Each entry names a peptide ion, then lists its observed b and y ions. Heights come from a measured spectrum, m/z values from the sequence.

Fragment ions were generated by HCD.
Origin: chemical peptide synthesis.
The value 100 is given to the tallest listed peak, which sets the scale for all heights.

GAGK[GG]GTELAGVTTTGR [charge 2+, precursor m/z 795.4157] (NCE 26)
175.119	5	y(1)
232.140	10	y(2)
333.188	8	y(3)
428.225	49	b(4)
434.236	13	y(4)
485.247	8	b(5)
535.283	40	y(5)
586.294	12	b(6)
634.352	6	y(6)
691.373	52	y(7)
702.876	22	y(13)(2+)
715.337	12	b(7)
731.386	54	y(14)(2+)
762.410	48	y(8)
766.905	10	y(15)(2+)
828.421	24	b(8)
875.495	41	y(9)
899.458	23	b(9)
1004.537	26	y(10)
1055.548	25	b(11)
1105.585	29	y(11)
1156.596	10	b(12)
1162.606	100	y(12)

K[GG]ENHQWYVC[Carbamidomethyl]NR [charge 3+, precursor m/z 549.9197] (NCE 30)
175.119	8	y(1)
225.100	2	y(3)(2+)
274.634	5	y(4)(2+)
289.162	8	y(2)
312.148	3	b(4)(2+)
356.166	5	y(5)(2+)
372.188	3	b(2)
376.178	12	b(5)(2+)
449.193	71	y(3)
469.217	16	b(6)(2+)
486.231	2	b(3)
513.235	6	y(7)(2+)
548.261	100	y(4)
550.749	13	b(7)(2+)
581.764	9	y(8)(2+)
600.283	2	b(8)(2+)
623.290	19	b(4)
638.786	21	y(9)(2+)
703.307	15	y(10)(2+)
711.324	98	y(5)
751.348	15	b(5)
897.404	49	y(6)
937.427	6	b(6)
1025.462	11	y(7)
1100.491	2	b(7)
1162.521	1	y(8)

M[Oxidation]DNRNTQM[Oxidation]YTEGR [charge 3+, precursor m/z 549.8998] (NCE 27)
175.119	9	y(1)
232.140	26	y(2)
263.070	15	b(2)
313.151	8	y(5)(2+)
324.132	6	b(5)(2+)
361.183	16	y(3)
374.656	22	b(6)(2+)
386.668	14	y(6)(2+)
438.685	48	b(7)(2+)
462.231	65	y(4)
512.203	47	b(8)(2+)
625.294	97	y(5)
647.257	18	b(5)
693.315	40	y(11)(2+)
748.304	24	b(6)
750.828	18	y(12)(2+)
772.329	100	y(6)
876.363	27	b(7)

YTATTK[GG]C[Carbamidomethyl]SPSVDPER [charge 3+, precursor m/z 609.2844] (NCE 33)
175.119	13	y(1)
265.118	21	b(2)
304.162	2	y(2)
336.155	2	b(3)
400.201	19	y(7)(2+)
401.214	100	y(3)
437.203	4	b(4)
516.241	22	y(4)
615.310	12	y(5)
644.801	7	y(10)(2+)
695.325	7	y(11)(2+)
702.342	25	y(6)
745.849	7	y(12)(2+)
780.389	2	b(6)
781.367	10	y(13)(2+)
799.394	72	y(7)
831.891	1	y(14)(2+)
886.427	29	y(8)
1027.451	2	b(8)
1046.457	37	y(9)
1288.595	4	y(10)
1389.643	1	y(11)

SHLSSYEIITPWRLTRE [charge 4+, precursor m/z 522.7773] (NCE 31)
148.060	2	y(1)
225.098	10	b(2)
319.847	2	y(7)(3+)
338.182	10	b(3)
402.680	2	b(7)(2+)
425.214	5	b(4)
430.741	1	y(6)(2+)
479.267	31	y(7)(2+)
512.246	9	b(5)
518.293	1	y(4)
529.791	53	y(8)(2+)
586.333	100	y(9)(2+)
642.875	66	y(10)(2+)
675.310	10	b(6)
707.396	24	y(11)(2+)
804.352	27	b(7)
917.436	6	b(8)

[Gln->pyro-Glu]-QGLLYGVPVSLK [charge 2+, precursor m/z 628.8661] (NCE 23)
147.113	2	y(1)
260.197	1	y(2)
282.145	2	b(3)
347.229	5	y(3)
395.229	55	b(4)
431.755	3	y(8)(2+)
488.297	4	y(9)(2+)
543.350	57	y(5)
558.292	23	b(5)
615.314	24	b(6)
642.419	6	y(6)
699.440	100	y(7)
714.382	7	b(7)
862.503	37	y(8)

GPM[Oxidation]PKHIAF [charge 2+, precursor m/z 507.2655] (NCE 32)
155.081	36	b(2)
166.086	100	y(1)
237.123	65	y(2)
302.117	22	b(3)
332.665	45	b(6)(2+)
356.711	6	y(6)(2+)
389.207	50	b(7)(2+)
424.726	56	b(8)(2+)
478.755	9	y(8)(2+)
487.266	23	y(4)
527.265	13	b(5)
615.361	9	y(5)
664.324	96	b(6)
712.414	62	y(6)
777.408	28	b(7)
848.445	5	b(8)
859.449	15	y(7)